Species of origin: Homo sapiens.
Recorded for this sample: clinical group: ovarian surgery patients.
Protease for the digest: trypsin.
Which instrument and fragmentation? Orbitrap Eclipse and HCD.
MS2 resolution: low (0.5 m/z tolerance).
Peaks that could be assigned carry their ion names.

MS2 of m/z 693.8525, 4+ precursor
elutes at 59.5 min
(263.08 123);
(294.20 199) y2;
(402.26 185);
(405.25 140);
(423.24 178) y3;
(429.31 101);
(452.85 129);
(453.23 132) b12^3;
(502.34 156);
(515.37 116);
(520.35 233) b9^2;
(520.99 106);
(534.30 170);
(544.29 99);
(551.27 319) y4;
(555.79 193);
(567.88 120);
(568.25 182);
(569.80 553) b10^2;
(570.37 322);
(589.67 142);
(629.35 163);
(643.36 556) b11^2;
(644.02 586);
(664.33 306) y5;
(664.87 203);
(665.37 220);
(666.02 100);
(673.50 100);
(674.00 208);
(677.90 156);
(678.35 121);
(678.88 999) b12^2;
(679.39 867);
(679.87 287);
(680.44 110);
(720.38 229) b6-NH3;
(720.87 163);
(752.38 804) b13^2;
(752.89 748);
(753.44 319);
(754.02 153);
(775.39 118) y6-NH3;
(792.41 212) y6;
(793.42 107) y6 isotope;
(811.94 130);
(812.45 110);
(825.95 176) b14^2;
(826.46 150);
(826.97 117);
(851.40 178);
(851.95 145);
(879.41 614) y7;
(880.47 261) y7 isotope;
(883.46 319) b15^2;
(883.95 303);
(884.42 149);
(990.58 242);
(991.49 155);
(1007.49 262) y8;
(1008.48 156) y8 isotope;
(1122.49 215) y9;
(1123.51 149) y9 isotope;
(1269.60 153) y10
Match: KRPQRATSNVFAM[+15.9949]FDQSQIQEFK 99%
Mods: oxidation on M13
Precursor error: -0.2 ppm
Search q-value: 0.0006
Residues whose order the peaks leave open: K1-N9, F22-K23